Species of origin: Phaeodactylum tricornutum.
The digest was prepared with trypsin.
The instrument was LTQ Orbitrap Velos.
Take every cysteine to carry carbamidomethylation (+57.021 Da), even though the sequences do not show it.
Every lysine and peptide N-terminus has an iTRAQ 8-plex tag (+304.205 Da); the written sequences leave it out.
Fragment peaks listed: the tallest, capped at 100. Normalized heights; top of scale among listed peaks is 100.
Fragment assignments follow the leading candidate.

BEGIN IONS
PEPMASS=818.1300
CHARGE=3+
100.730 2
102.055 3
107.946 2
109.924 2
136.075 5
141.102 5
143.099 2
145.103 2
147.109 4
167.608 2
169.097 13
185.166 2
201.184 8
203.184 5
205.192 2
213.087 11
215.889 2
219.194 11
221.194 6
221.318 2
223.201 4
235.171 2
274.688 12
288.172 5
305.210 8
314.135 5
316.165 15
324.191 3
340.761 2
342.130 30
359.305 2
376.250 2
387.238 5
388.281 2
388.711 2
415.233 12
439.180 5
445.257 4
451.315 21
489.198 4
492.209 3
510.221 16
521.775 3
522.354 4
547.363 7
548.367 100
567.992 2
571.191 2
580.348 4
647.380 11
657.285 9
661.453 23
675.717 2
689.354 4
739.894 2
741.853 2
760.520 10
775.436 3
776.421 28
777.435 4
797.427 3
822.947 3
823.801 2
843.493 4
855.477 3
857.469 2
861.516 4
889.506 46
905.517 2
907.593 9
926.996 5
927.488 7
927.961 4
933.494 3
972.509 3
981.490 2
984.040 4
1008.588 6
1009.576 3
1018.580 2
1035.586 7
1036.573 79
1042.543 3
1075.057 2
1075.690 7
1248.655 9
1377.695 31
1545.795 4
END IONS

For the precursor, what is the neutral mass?
2451.368 Da, found by subtracting 1.00728 from the m/z and multiplying the difference by 3.

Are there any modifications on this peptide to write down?
None to report.

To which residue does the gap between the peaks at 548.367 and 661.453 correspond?
That is a gap of 113.086, so it matches leucine or isoleucine (L/I) (residue mass 113.084).

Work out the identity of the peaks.
451.315: y1 +K, 548.367: y2 +P, 274.688: y2²⁺, 661.453: y3 +L, 760.520: y4 +V, 907.593: y5 +F, 647.380: b3 +GWV, 776.421: b4 +E, 889.506: b5 +L, 1036.573: b6 +F, 1248.655: b8 +PD, 1377.695: b9 +E, 1545.795: b11 +PA, 861.516: a5, 141.102: int PA-CO, 169.097: int PA, 213.087: int PD, 316.165: int PAF, 342.130: int PDE, 415.233: int PAFV, 439.180: int PDEP, 489.198: int FPDE, 510.221: int PDEPA, 657.285: int PDEPAF, 102.055: immonium E, 305.210: cleaved tag

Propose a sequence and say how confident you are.
GWVELFPDEPAFVLPK
Certainty: 99%

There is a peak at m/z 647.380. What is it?
The peak at m/z 647.380 comes from b3, that is, the first 3 residues (GWV), charge 1+.

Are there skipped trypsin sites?
No missed sites.

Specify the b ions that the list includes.
b3, b4, b5, b6, b8, b9 and b11.